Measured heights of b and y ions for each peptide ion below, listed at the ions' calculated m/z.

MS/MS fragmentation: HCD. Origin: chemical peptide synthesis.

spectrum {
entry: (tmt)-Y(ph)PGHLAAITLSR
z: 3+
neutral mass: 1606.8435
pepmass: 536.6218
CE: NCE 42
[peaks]
175.119   460 [y1]; 262.151   70 [y2]; 375.235   70 [y3]; 382.670   959 [b4^2]; 439.212   180 [b5^2];
473.200   490 [b1]; 474.731   190 [b6^2]; 476.283   260 [y4]; 491.296   30 [y9^2]; 510.249   90 [b7^2];
570.253   100 [b2]; 589.367   210 [y5]; 627.274   999 [b3]; 660.404   430 [y6]; 731.441   779 [y7];
764.333   230 [b4]; 844.525   290 [y8]
}

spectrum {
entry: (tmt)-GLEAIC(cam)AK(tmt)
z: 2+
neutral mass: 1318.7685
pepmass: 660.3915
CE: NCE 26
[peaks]
376.276   549 [y1]; 400.276   270 [b2]; 447.313   320 [y2]; 529.318   999 [b3]; 607.344   799 [y3];
713.440   659 [b5]; 720.428   270 [y4]; 791.465   719 [y5]; 873.470   220 [b6]; 920.507   310 [y6];
944.507   280 [b7]
}

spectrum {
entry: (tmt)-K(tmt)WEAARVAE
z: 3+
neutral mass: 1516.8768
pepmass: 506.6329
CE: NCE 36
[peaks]
148.060   999 [y1]; 219.098   784 [y2]; 294.218   615 [b1^2]; 318.166   31 [y3]; 387.257   184 [b2^2];
451.779   769 [b3^2]; 474.267   31 [y4]; 487.297   738 [b4^2]; 522.816   384 [b5^2]; 545.304   77 [y5];
600.866   953 [b6^2]; 616.341   461 [y6]; 650.401   446 [b7^2]; 685.919   169 [b8^2]; 745.384   138 [y7];
931.463   215 [y8]
}

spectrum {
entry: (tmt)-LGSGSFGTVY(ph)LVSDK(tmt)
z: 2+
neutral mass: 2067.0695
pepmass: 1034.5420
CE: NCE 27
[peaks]
343.254   230 [b1]; 376.276   999 [y1]; 400.276   80 [b2]; 487.308   100 [b3]; 491.303   120 [y2];
544.329   80 [b4]; 578.335   260 [y3]; 631.361   100 [b5]; 677.403   90 [y4]; 778.430   140 [b6];
790.487   40 [y5]; 835.451   60 [b7]; 863.419   30 [y14^2]; 936.499   60 [b8]; 1035.567   490 [b9];
1132.585   40 [y7]; 1233.633   40 [y8]; 1278.597   30 [b10]; 1290.654   70 [y9]; 1391.681   20 [b11];
1437.723   30 [y10]; 1490.749   80 [b12]; 1524.755   10 [y11]; 1577.781   10 [b13]; 1581.776   20 [y12];
1692.808   170 [b14]; 1725.830   50 [y14]
}

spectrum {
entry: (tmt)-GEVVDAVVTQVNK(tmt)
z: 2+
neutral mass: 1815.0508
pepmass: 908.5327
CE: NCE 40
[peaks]
287.192   120 [b1]; 376.276   270 [y1]; 416.234   689 [b2]; 490.319   310 [y2]; 515.303   440 [b3];
589.387   170 [y3]; 614.371   230 [b4]; 717.446   90 [y4]; 729.398   999 [b5]; 800.435   679 [b6];
818.493   200 [y5]; 899.504   460 [b7]; 917.562   110 [y6]; 998.572   180 [b8]; 1016.630   40 [y7];
1087.667   70 [y8]; 1099.620   60 [b9]; 1202.694   40 [y9]; 1227.678   50 [b10]; 1301.763   30 [y10];
1326.747   20 [b11]
}

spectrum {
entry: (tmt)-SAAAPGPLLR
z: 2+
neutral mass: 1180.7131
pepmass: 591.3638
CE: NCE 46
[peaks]
175.119   839 [y1]; 288.203   90 [y2]; 317.202   330 [b1]; 388.239   470 [b2]; 401.287   20 [y3];
459.276   859 [b3]; 498.340   80 [y4]; 530.314   999 [b4]; 555.361   50 [y5]; 627.366   60 [b5];
652.414   240 [y6]; 684.388   769 [b6]; 723.451   70 [y7]; 794.488   60 [y8]; 865.525   70 [y9];
894.525   20 [b8]
}

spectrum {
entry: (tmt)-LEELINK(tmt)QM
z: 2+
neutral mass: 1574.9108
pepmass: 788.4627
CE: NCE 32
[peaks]
343.254   390 [b1]; 472.297   320 [b2]; 601.339   410 [b3]; 635.375   240 [y3]; 649.908   579 [b7^2];
713.937   929 [b8^2]; 714.424   999 [b4]; 749.418   579 [y4]; 827.508   529 [b5]; 862.502   390 [y5];
941.551   190 [b6]; 975.586   420 [y6]; 1104.628   360 [y7]; 1233.671   609 [y8]
}

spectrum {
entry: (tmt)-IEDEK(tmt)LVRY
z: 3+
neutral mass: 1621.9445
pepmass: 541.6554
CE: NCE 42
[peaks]
182.081   40 [y1]; 338.182   90 [y2]; 343.254   190 [b1]; 454.300   100 [y5^2]; 472.297   210 [b2];
518.821   290 [y6^2]; 537.316   999 [b5^2]; 550.335   100 [y4]; 576.335   90 [y7^2]; 587.324   799 [b3];
593.858   539 [b6^2]; 640.856   130 [y8^2]; 643.392   370 [b7^2]; 716.366   210 [b4]; 1073.624   30 [b5];
1151.662   40 [y7]; 1280.705   60 [y8]
}

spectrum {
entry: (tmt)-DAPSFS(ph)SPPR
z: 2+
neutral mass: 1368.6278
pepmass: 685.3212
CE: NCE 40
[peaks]
175.119   390 [y1]; 272.172   110 [y2]; 345.197   999 [b1]; 369.224   380 [y3]; 416.234   569 [b2];
456.257   180 [y4]; 513.287   70 [b3]; 600.319   310 [b4]; 747.387   60 [b5]
}

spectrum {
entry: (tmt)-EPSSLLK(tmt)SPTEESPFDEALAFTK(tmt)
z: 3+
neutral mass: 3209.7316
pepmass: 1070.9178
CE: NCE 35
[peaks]
359.213   999 [b1]; 376.276   440 [y1]; 456.266   30 [b2]; 477.323   410 [y2]; 543.298   50 [b3];
607.381   340 [b7^2]; 624.392   559 [y3]; 630.330   80 [b4]; 650.897   370 [b8^2]; 695.429   629 [y4];
743.414   170 [b5]; 749.948   120 [b10^2]; 808.513   290 [y5]; 814.469   300 [b11^2]; 856.498   200 [b6];
878.990   440 [b12^2]; 922.506   480 [b13^2]; 971.033   20 [b14^2]; 1008.593   400 [y7]; 1044.567   90 [b15^2];
1102.080   390 [b16^2]; 1123.620   160 [y8]; 1166.602   320 [b17^2]; 1178.128   90 [y17^2]; 1202.120   240 [b18^2];
1213.756   150 [b7]; 1234.670   40 [y18^2]; 1258.662   180 [b19^2]; 1270.688   100 [y9]; 1294.181   130 [b20^2];
1300.788   110 [b8]; 1367.741   370 [y10]; 1418.239   60 [b22^2]; 1426.770   270 [y22^2]; 1454.773   140 [y11];
1583.815   50 [y12]; 1627.931   30 [b11]; 1712.858   30 [y13]; 1844.005   40 [b13]; 1910.958   50 [y15];
1997.990   40 [y16]
}

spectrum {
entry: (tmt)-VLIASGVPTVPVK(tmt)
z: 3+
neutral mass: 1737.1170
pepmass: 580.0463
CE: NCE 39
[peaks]
286.702   180 [y3^2]; 329.239   70 [b1]; 336.236   20 [y4^2]; 376.276   330 [y1]; 435.287   20 [y6^2];
442.323   180 [b2]; 475.344   120 [y2]; 555.407   190 [b3]; 572.397   999 [y3]; 592.366   20 [y10^2];
626.444   140 [b4]; 671.465   60 [y4]; 713.476   100 [b5]; 770.497   529 [b6]; 772.513   60 [y5];
869.566   420 [y6]; 1067.666   10 [b9]
}

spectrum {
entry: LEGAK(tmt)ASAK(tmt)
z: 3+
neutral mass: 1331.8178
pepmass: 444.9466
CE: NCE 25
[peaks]
243.134   180 [b2]; 267.676   10 [y3^2]; 300.155   50 [b3]; 364.729   50 [b5^2]; 371.193   10 [b4];
376.276   90 [y1]; 400.247   20 [b6^2]; 443.763   20 [b7^2]; 447.313   210 [y2]; 481.824   190 [y5^2];
517.342   70 [y6^2]; 534.345   240 [y3]; 545.853   999 [y7^2]; 605.382   180 [y4]; 610.374   230 [y8^2]
}

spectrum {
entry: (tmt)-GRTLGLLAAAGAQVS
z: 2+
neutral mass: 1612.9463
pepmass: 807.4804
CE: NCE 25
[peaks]
106.050   10 [y1]; 205.118   20 [y2]; 333.177   40 [y3]; 443.293   10 [b2]; 461.235   20 [y5];
506.329   30 [b8^2]; 532.273   20 [y6]; 541.848   40 [b9^2]; 577.366   90 [b10^2]; 603.310   20 [y7];
605.877   70 [b11^2]; 641.396   160 [b12^2]; 657.424   20 [b4]; 674.347   20 [y8]; 705.425   999 [b13^2];
754.959   919 [b14^2]; 787.431   10 [y9]; 827.530   30 [b6]; 940.614   30 [b7]; 1011.651   40 [b8];
1082.688   60 [b9]; 1153.725   40 [b10]; 1281.784   50 [b12]; 1409.843   20 [b13]
}

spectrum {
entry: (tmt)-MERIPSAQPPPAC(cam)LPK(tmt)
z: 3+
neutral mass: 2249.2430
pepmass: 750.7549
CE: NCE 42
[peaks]
237.168   10 [y2^2]; 323.681   90 [b3^2]; 361.211   50 [b1]; 376.276   280 [y1]; 380.223   30 [b4^2];
428.749   10 [b5^2]; 457.770   40 [y6^2]; 472.265   50 [b6^2]; 473.328   999 [y2]; 490.253   70 [b2];
506.297   190 [y7^2]; 507.784   90 [b7^2]; 554.823   20 [y8^2]; 571.813   250 [b8^2]; 586.413   90 [y3];
620.339   130 [b9^2]; 646.354   100 [b3]; 668.866   30 [b10^2]; 746.443   80 [y4]; 752.911   10 [b12^2];
759.438   30 [b4]; 817.480   70 [y5]; 914.533   140 [y6]; 943.523   30 [b6]; 1011.586   70 [y7];
1014.560   90 [b7]; 1108.639   20 [y8]; 1142.619   120 [b8]
}